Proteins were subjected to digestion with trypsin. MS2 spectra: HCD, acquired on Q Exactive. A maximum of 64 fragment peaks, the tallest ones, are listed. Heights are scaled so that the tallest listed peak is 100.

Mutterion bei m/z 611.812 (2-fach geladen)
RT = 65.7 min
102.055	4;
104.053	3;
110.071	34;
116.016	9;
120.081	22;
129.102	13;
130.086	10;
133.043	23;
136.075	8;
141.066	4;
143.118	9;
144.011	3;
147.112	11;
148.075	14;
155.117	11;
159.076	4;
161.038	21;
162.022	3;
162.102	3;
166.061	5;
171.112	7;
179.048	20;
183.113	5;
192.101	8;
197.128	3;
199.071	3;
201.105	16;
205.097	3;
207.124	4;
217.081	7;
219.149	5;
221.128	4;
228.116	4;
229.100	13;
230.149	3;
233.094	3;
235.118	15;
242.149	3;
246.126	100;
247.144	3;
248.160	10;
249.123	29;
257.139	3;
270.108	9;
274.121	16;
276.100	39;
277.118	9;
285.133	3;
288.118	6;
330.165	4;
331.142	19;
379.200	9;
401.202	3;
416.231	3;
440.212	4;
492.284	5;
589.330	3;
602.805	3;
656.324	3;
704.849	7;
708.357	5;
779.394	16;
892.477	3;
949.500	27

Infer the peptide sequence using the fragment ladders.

Precursor (2+) at m/z 611.812: neutral mass 1221.609 Da.

y ladder, starting at 19.018 for water plus a proton, read from the C-terminus:
y1 147.112: +128.094 = K
y2 248.160: +101.048 = T
y3 379.200: +131.040 = M
y4 492.284: +113.084 = L/I
y6 708.357: +216.073 = a gap (could be D + T, or E + S, in either order)
y7 779.394: +71.037 = A
y8 892.477: +113.083 = L/I
y9 949.500: +57.023 = G
The whole peptide (MH+) lies 273.12 above the last y ion, matching a gap (could be C(+57.02) + L/I, or S + W, in either order)

From the N-terminus, the b series, with one proton (1.007) as its origin:
b2 274.121: +273.114 = a gap (could be C(+57.02) + L/I, or S + W, in either order)
b3 331.142: +57.021 = G

From these steps alone: <273.114>GLA<216.073>LMTK. Mass does not tell L from I, so L stands for either.

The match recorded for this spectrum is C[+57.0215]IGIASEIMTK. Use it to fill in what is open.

- C[+57.0215]I: calculated 273.115, observed 273.114
- SE: calculated 216.075, observed 216.073
The whole peptide comes to 1221.610 Da, against 1221.609 measured.

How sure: near certain
Fragment assignments:
147.112  y1
248.160  y2
379.200  y3
492.284  y4
708.357  y6
779.394  y7
892.477  y8
949.500  y9
274.121  b2
331.142  b3
129.102  y1-18
130.086  y1-17
230.149  y2-18
133.043  a1
246.126  a2
602.805  prec-18(2+)
242.149  int GIA
270.108  int ASE-18
288.118  int ASE
330.165  int SEI
401.202  int IASE
102.055  immonium E
104.053  immonium M